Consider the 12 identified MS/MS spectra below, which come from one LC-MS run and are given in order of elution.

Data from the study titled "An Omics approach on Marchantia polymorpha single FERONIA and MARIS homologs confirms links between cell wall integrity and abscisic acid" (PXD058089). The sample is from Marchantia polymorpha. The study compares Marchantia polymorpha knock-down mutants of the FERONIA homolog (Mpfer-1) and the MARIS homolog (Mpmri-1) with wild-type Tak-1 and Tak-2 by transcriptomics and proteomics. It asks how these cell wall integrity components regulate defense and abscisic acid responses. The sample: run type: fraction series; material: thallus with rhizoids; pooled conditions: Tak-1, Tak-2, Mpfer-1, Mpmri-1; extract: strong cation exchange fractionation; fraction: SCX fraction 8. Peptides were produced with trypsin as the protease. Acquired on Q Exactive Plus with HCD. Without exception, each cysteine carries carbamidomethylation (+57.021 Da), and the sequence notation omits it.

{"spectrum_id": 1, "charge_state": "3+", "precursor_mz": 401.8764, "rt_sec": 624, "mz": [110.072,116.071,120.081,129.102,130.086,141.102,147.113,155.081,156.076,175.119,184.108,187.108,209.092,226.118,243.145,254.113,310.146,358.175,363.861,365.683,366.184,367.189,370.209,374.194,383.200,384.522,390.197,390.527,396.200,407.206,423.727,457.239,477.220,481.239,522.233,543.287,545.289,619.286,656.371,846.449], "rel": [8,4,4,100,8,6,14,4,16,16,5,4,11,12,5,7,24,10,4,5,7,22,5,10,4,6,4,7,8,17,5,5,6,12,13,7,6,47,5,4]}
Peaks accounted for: y1+ +R at 175.119 | y3+ +MT at 407.206 | y4+ +D at 522.233 | y5+ +P at 619.286 | y5++ at 310.146 | y6++ +K at 374.194 | y7+ +V at 846.449 | y7++ at 423.727 | y8++ +D at 481.239 | y9++ +K at 545.289 | y9+++ at 363.861 | b2+ +NK at 243.145 | b3+ +D at 358.175 | b4+ +V at 457.239 | y6-NH3++ at 365.683 | b2-NH3+ at 226.118 | parent-NH3+++ at 396.200
Candidate: NKDVKPDMTR
Probability: 0.99
Calculated mass: 1202.6078 Da; Precursor neutral mass: 1202.607 Da; Residues the ladder does not order: M8-T9

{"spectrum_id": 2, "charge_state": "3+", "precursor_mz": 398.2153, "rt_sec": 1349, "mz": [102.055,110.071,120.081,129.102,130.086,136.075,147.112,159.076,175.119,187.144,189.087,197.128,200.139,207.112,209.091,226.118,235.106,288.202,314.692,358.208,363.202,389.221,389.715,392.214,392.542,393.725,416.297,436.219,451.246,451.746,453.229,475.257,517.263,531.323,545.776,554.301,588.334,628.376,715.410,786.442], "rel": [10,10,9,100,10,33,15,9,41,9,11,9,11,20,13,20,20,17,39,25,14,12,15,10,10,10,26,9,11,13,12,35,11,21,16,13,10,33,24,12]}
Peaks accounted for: y1+ +R at 175.119 | y2+ +L at 288.202 | y3+ +K at 416.297 | y4+ +D at 531.323 | y5+ +P at 628.376 | y5++ at 314.692 | y6+ +S at 715.410 | y6++ at 358.208 | y7+ +A at 786.442 | y7++ at 393.725 | y8++ +Y at 475.257 | y3-NH3++ at 200.139 | b2-H2O+ at 226.118 | parent-H2O+++ at 392.214 | parent-NH3+++ at 392.542 | AS internal at 159.076 | YA-CO internal at 207.112 | YA internal at 235.106 | KYA internal at 363.202 | Y immonium at 136.075
Candidate: DKYASPDKLR
Probability: 0.98
Calculated mass: 1191.6248 Da; Precursor neutral mass: 1191.624 Da; Residues the ladder does not order: D1-K2

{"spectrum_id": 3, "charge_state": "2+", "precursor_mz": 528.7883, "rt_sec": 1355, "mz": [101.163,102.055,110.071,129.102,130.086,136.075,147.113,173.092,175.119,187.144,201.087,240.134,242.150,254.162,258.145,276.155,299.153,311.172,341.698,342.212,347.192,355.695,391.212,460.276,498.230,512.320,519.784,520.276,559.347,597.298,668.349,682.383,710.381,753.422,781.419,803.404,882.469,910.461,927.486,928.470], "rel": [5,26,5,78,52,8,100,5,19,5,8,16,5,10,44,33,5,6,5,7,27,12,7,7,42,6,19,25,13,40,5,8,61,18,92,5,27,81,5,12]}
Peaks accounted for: y1+ +K at 147.113 | y2+ +E at 276.155 | y3+ +A at 347.192 | y4+ +L at 460.276 | y5+ +V at 559.347 | b2+ +PR at 254.162 | b4+ +ED at 498.230 | b5+ +V at 597.298 | b5++ at 299.153 | b6+ +L at 710.381 | b6++ at 355.695 | b7+ +A at 781.419 | b7++ at 391.212 | b8+ +E at 910.461 | y1-H2O+ at 129.102 | y1-NH3+ at 130.086 | y2-H2O+ at 258.145 | a6+ at 682.383 | a7+ at 753.422 | a8+ at 882.469 | parent-H2O++ at 519.784 | parent-NH3++ at 520.276 | AE-CO internal at 173.092 | AE internal at 201.087 | E immonium at 102.055
Candidate: PREDVLAEK
Probability: 0.90
Calculated mass: 1055.5611 Da; Precursor neutral mass: 1055.562 Da; Residues the ladder does not order: P1-R2, E3-D4

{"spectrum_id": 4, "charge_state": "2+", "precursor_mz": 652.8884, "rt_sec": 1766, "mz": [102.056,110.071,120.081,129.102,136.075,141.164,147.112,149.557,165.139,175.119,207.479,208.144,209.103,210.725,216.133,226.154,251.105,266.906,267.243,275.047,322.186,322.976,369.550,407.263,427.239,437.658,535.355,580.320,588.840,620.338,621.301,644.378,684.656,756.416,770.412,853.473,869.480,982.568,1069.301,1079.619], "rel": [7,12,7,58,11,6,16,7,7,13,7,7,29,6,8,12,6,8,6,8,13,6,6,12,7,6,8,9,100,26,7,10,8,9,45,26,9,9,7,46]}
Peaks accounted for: y1+ +K at 147.112 | y7+ at 770.412 | y8+ +V at 869.480 | y9+ +I at 982.568 | y10+ +P at 1079.619 | y11++ +P at 588.840 | b2+ +KP at 226.154 | b5+ +PIV at 535.355 | y1-H2O+ at 129.102 | y11-NH3++ at 580.320 | b2-H2O+ at 208.144 | parent-NH3++ at 644.378 | PPIV internal at 407.263
Candidate: KPPIVPVQNGQK
Probability: 0.99
Calculated mass: 1303.7612 Da; Precursor neutral mass: 1303.762 Da; Residues the ladder does not order: P6-Q11

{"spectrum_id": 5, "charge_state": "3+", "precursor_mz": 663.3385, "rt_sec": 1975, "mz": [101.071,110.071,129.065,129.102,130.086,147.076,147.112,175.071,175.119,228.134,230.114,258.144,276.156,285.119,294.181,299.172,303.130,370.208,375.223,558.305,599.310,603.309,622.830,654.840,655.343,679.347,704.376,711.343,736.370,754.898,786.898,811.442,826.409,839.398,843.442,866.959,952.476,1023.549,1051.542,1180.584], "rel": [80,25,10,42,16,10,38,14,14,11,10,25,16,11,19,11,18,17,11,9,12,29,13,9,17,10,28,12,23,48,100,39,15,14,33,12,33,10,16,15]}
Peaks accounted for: y1+ +R at 175.119 | y9++ at 558.305 | y11++ +NQ at 679.347 | y12++ +N at 736.370 | y13++ +T at 786.898 | y14++ +I at 843.442 | b2+ +SS at 175.071 | b3+ +Q at 303.130 | y12-CH4SO++ at 704.376 | y13-CH4SO++ at 754.898 | y14-CH4SO++ at 811.442 | b3-H2O+ at 285.119 | a2+ at 147.076 | Q immonium at 101.071
Candidate: SSQITNNQTQRPTPIM[+15.9949]R
Probability: 0.90
Calculated mass: 1986.9905 Da; Precursor neutral mass: 1986.994 Da; Residues the ladder does not order: N7-Q8, T9-M16

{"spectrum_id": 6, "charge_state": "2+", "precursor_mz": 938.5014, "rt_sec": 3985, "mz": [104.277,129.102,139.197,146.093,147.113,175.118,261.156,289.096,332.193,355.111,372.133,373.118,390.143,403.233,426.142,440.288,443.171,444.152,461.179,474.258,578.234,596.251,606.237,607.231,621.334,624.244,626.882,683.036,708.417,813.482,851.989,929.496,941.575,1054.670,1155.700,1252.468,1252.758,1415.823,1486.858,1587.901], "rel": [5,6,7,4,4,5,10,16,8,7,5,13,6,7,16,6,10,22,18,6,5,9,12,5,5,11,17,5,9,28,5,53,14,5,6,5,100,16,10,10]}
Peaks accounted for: y1+ +K at 147.113 | y3+ +GG at 261.156 | y4+ +A at 332.193 | y5+ +A at 403.233 | y9+ at 813.482 | y10+ +K at 941.575 | y11+ +L at 1054.670 | y12+ +T at 1155.700 | y13+ +P at 1252.758 | y13++ at 626.882 | y14+ +Y at 1415.823 | y14++ at 708.417 | y15+ +A at 1486.858 | y16+ +T at 1587.901 | b2+ +QC at 289.096 | b3+ +T at 390.143 | b4+ +A at 461.179 | b5+ +Y at 624.244 | y1-H2O+ at 129.102 | b3-H2O+ at 372.133 | b3-NH3+ at 373.118 | b4-H2O+ at 443.171 | b4-NH3+ at 444.152 | b5-H2O+ at 606.237 | a5+ at 596.251 | parent-H2O++ at 929.496 | PTLK internal at 440.288
Candidate: QCTAYPTLKPTVLAAGGK
Probability: 0.99
Calculated mass: 1874.9924 Da; Precursor neutral mass: 1874.988 Da; Residues the ladder does not order: Q1-C2, P10-L13

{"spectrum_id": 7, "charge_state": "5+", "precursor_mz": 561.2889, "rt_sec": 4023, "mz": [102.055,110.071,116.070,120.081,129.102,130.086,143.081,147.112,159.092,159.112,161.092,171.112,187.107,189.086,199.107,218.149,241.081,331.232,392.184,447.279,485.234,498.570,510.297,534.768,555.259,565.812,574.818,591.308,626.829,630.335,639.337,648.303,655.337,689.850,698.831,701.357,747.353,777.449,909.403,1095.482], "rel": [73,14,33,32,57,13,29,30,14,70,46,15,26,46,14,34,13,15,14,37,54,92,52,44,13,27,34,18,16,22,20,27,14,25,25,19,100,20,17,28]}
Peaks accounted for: y1+ +K at 147.112 | y2+ +A at 218.149 | y3+ +I at 331.232 | y7+ at 777.449 | y10++ +GGK at 510.297 | y11++ +E at 574.818 | y12++ +E at 639.337 | b2+ +SV at 187.107 | b9++ at 485.234 | b10++ +V at 534.768 | b11++ +I at 591.308 | b12++ +A at 626.829 | b13++ +G at 655.337 | y1-H2O+ at 129.102 | y1-NH3+ at 130.086 | y11-H2O++ at 565.812 | y12-H2O++ at 630.335 | b14-H2O++ at 689.850 | a2+ at 159.112 | parent++++ at 701.357 | ST-CO internal at 161.092 | ST internal at 189.086 | E immonium at 102.055 | H immonium at 110.071 | F immonium at 120.081
Candidate: SVSTDKDVHVIAGSEEEGGKADLFIAK
Probability: 0.99
Calculated mass: 2801.4083 Da; Precursor neutral mass: 2801.408 Da; Residues the ladder does not order: S1-V2, S3-H9, S14-E15, G18-K20, A21-F24

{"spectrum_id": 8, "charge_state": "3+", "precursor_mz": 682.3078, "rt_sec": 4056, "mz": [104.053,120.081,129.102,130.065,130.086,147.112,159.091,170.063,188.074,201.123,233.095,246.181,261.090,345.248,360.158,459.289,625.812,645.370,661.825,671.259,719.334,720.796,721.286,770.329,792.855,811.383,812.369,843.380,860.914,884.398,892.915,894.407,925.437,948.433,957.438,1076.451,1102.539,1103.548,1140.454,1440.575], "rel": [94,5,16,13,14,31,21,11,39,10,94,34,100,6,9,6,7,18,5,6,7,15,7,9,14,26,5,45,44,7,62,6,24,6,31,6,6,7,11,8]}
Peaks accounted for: y1+ +K at 147.112 | y2+ +V at 246.181 | y3+ +V at 345.248 | y4+ +N at 459.289 | y5+ +W at 645.370 | y10++ at 661.825 | y11++ +D at 719.334 | y12++ +M[+15.9949] at 792.855 | y13++ +T at 843.380 | y14++ +V at 892.915 | y15++ +E at 957.438 | b2+ +ME at 261.090 | b3+ +V at 360.158 | y1-H2O+ at 129.102 | y1-NH3+ at 130.086 | y13-CH4SO++ at 811.383 | y14-CH4SO++ at 860.914 | y14-NH3++ at 884.398 | y15-CH4SO++ at 925.437 | y15-H2O++ at 948.433 | a2+ at 233.095 | VT internal at 201.123 | M immonium at 104.053 | W immonium at 159.091
Candidate: MEVTM[+15.9949]DRYENDWNVVK
Probability: 0.99
Calculated mass: 2043.9030 Da; Precursor neutral mass: 2043.902 Da; Residues the ladder does not order: R7-D11

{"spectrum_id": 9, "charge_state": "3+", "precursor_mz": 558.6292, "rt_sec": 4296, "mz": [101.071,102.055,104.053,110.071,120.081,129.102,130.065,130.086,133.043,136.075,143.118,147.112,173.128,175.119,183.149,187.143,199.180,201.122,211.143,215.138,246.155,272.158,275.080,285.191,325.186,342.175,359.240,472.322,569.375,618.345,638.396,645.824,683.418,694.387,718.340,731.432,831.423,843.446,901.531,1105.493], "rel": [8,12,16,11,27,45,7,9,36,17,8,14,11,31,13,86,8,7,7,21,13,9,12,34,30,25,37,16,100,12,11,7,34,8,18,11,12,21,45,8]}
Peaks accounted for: y1+ +R at 175.119 | y2+ +A at 246.155 | y3+ +I at 359.240 | y4+ +I at 472.322 | y5+ +P at 569.375 | y5++ at 285.191 | y6+ +N at 683.418 | y7+ +C at 843.446 | b6+ at 718.340 | b7+ +I at 831.423 | b9+ +CN at 1105.493 | NPI internal at 325.186 | E immonium at 102.055 | M immonium at 104.053 | C(cam) immonium at 133.043
Candidate: MKELESICNPIIAR
Probability: 0.98
Calculated mass: 1672.8640 Da; Precursor neutral mass: 1672.866 Da; Residues the ladder does not order: M1-S6

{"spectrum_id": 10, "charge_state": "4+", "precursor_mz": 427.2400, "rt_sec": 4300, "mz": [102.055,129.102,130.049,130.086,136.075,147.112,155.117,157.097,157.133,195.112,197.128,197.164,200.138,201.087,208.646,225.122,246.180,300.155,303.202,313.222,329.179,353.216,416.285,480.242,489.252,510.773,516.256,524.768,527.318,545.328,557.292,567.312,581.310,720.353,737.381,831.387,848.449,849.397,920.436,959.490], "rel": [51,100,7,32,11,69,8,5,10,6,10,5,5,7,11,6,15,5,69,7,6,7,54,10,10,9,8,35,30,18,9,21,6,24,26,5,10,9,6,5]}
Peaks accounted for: y1+ +K at 147.112 | y2+ +V at 246.180 | y3+ +G at 303.202 | y4+ +L at 416.285 | y4++ at 208.646 | y5+ +E at 545.328 | b2+ +KA at 200.138 | b3+ +L at 313.222 | b5+ +DE at 557.292 | b6+ +Y at 720.353 | b7+ +K at 848.449 | b8++ +E at 489.252 | b9++ +A at 524.768 | b10++ +L at 581.310 | y1-H2O+ at 129.102 | y1-NH3+ at 130.086 | y5-H2O+ at 527.318 | b8-H2O++ at 480.242 | b9-NH3++ at 516.256 | GV internal at 157.097 | EA internal at 201.087 | ALD internal at 300.155 | KEA internal at 329.179 | E immonium at 102.055 | Y immonium at 136.075
Candidate: KALDEYKEALELGVK
Probability: 0.99
Calculated mass: 1704.9298 Da; Precursor neutral mass: 1704.931 Da; Residues the ladder does not order: K1-A2, D4-E5

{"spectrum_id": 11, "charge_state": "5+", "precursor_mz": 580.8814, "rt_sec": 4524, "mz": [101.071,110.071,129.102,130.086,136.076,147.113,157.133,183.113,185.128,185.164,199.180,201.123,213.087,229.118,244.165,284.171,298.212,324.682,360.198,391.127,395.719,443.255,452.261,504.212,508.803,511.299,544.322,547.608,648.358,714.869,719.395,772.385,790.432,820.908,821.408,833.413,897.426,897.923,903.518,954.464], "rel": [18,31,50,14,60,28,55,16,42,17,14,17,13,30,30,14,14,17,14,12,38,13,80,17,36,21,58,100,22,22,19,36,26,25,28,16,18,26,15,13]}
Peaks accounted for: y1+ +K at 147.113 | y2+ +H at 284.171 | y5+ +GAV at 511.299 | y6+ +H at 648.358 | y6++ at 324.682 | y7+ +A at 719.395 | y7++ at 360.198 | y8+ +A at 790.432 | y8++ at 395.719 | y9+ +L at 903.518 | y9++ at 452.261 | y10++ +I at 508.803 | y11++ +A at 544.322 | b2+ +LD at 229.118 | b5+ +AGM[+15.9949] at 504.212 | y1-H2O+ at 129.102 | y1-NH3+ at 130.086 | a2+ at 201.123 | LA-CO internal at 157.133 | LA internal at 185.128 | LAI internal at 298.212 | DAGM[+15.9949] internal at 391.127 | H immonium at 110.071 | Y immonium at 136.076
Candidate: LDAGM[+15.9949]YDENDTKDDTLAILAAHGAVHK
Probability: 0.90
Calculated mass: 2899.3658 Da; Precursor neutral mass: 2899.371 Da; Residues the ladder does not order: L1-D2, A3-M5, Y6-L16, G23-V25

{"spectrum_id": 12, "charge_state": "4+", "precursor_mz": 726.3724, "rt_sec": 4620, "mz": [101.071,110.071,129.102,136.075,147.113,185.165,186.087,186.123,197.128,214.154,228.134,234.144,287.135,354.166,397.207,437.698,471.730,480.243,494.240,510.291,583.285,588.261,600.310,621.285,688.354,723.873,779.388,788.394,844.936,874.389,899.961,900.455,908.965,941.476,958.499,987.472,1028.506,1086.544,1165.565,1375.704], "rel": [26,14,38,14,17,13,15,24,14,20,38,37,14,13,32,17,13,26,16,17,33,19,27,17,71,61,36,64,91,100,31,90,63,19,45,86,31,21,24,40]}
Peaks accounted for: y1+ +K at 147.113 | y2+ +S at 234.144 | y3+ +Y at 397.207 | y4+ +L at 510.291 | y8+ at 941.476 | y9+ +S at 1028.506 | y10+ +H at 1165.565 | y10++ at 583.285 | y12+ +PI at 1375.704 | y12++ at 688.354 | y13++ +A at 723.873 | y14++ +E at 788.394 | y15++ +I at 844.936 | y16++ +Q at 908.965 | y17++ +V at 958.499 | b2+ +GK at 186.123 | b6+ at 588.261 | b9+ +TGQ at 874.389 | b9++ at 437.698 | b10+ +I at 987.472 | b10++ at 494.240 | b11+ +V at 1086.544 | y1-H2O+ at 129.102 | y14-H2O++ at 779.388 | y16-H2O++ at 899.961 | y16-NH3++ at 900.455 | GQ internal at 186.087 | VQ internal at 228.134 | TGQ internal at 287.135 | Q immonium at 101.071 | H immonium at 110.071 | Y immonium at 136.075
Candidate: GKSEGETGQIVQIEAPIHSSNVMLYSK
Probability: 0.99
Calculated mass: 2901.4542 Da; Precursor neutral mass: 2901.460 Da; Residues the ladder does not order: G1-K2, S3-E6, T7-Q9, P16-I17, S20-M23